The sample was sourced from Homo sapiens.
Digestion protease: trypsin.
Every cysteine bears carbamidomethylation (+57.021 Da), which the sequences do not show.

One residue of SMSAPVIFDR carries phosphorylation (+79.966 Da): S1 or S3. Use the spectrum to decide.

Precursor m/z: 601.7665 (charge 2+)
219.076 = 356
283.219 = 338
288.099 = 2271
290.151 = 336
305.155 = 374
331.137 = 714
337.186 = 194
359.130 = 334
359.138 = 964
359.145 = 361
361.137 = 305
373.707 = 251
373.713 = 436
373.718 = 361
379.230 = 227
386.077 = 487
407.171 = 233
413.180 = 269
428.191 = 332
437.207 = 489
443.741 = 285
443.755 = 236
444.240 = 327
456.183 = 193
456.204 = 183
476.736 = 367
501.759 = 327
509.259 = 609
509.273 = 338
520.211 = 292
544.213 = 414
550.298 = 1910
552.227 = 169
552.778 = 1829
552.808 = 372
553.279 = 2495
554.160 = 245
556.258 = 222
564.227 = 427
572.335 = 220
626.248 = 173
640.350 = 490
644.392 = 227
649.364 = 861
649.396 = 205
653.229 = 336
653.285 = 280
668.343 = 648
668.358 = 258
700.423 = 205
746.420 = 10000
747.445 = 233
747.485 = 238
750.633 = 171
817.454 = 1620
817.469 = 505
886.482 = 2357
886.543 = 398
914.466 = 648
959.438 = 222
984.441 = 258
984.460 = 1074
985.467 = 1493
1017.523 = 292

The assignment to S3 agrees with b2 at 219.076 and y8 at 984.460, while the assignment to S1 does not. The modification sits at S3, so the peptide is SMS[Phospho]APVIFDR.

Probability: 0.99
Ions assigned:
m/z 219.076: b2
m/z 288.099: b3-H3PO4
m/z 290.151: y2
m/z 359.138: b4-H3PO4
m/z 373.713: y6++
m/z 386.077: b3
m/z 437.207: y3
m/z 443.741: y8-H3PO4++
m/z 456.183: b5-H3PO4
m/z 509.259: y9-H3PO4++
m/z 550.298: y4
m/z 552.778: p-H3PO4++
m/z 553.279: p-H3PO4++ isotope
m/z 554.160: b5
m/z 649.364: y5
m/z 653.229: b6
m/z 668.343: b7-H3PO4
m/z 746.420: y6
m/z 817.454: y7
m/z 886.482: y8-H3PO4
m/z 984.460: y8
m/z 1017.523: y9-H3PO4